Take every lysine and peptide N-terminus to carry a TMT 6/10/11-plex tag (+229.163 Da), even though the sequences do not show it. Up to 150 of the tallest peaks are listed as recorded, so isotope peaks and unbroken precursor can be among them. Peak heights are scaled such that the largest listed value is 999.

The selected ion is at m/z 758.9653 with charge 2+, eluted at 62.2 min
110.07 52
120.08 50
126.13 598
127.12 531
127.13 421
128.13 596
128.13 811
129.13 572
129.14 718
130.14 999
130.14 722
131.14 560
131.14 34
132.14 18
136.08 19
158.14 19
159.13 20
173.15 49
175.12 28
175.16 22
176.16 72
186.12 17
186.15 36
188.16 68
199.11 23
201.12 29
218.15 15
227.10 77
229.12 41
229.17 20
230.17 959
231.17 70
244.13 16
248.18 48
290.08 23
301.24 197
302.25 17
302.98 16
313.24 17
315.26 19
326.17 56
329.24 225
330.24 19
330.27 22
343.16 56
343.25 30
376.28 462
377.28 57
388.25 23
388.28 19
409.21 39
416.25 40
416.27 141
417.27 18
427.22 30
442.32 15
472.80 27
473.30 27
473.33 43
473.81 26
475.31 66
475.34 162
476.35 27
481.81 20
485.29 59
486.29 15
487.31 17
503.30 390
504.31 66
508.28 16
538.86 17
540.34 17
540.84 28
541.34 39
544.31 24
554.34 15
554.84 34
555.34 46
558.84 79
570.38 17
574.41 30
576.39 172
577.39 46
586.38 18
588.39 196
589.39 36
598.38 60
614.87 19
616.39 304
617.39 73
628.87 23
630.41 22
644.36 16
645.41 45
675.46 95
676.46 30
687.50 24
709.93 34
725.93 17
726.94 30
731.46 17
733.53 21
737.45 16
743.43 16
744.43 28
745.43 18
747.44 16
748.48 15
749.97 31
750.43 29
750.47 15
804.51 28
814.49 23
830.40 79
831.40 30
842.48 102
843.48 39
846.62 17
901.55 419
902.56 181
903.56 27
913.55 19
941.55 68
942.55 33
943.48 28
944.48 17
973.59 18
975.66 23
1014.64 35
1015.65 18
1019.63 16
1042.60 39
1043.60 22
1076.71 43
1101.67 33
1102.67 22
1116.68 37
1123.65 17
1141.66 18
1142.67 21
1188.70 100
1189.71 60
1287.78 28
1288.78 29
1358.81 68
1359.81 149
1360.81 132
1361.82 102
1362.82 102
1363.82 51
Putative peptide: VSSLPEVTVK
Confidence in the match: 0.99
Calculated mass: 1515.9278 Da | Explained intensity: 81% | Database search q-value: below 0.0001 | Protein: Cathepsin D (CTSD, A0A9L0TJA6) | Protein positions: 334-343 | Observed mass: 1515.916 Da | Residues whose order the peaks leave open: none
Fragment ions:
reporter ion: 126.13
reporter ion: 127.12
reporter ion: 127.13
reporter ion: 128.13
reporter ion: 128.13
reporter ion: 129.13
reporter ion: 129.14
reporter ion: 130.14
reporter ion: 130.14
reporter ion: 131.14
reporter ion: 131.14
reporter ion+i: 132.14
internal PE-CO: 199.11
internal SL: 201.12
internal PE: 227.10
internal EV: 229.12
tag ion: 230.17
tag ion+i: 231.17
a1: 301.24
a1+i: 302.25
internal PEV: 326.17
b1: 329.24
b1+i: 330.24
y1: 376.28
y1+i: 377.28
a2: 388.28
b2: 416.27
b2+i: 417.27
internal SLPE: 427.22
a3: 475.31
y2: 475.34
y2+i: 476.35
b3-H2O: 485.29
b3-H2O+i: 486.29
b3: 503.30
b3+i: 504.31
y3: 576.39
y3+i: 577.39
a4: 588.39
a4+i: 589.39
b4-H2O: 598.38
b4: 616.39
b4+i: 617.39
y4: 675.46
y4+i: 676.46
parent-H2O^2: 749.97
parent-H2O^2+i: 750.47
y5: 804.51
a6: 814.49
b6: 842.48
b6+i: 843.48
y6: 901.55
y6+i: 902.56
y6+2i: 903.56
a7: 913.55
b7: 941.55
b7+i: 942.55
y7: 1014.64
y7+i: 1015.65
b8: 1042.60
b8+i: 1043.60
y8: 1101.67
y8+i: 1102.67
b9-H2O: 1123.65
b9: 1141.66
b9+i: 1142.67
y9: 1188.70
y9+i: 1189.71

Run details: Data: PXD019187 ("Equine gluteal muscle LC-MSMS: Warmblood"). In terms of species, the sample is from Equus caballus. Cleaved with trypsin. The measurements were made on Q Exactive HF.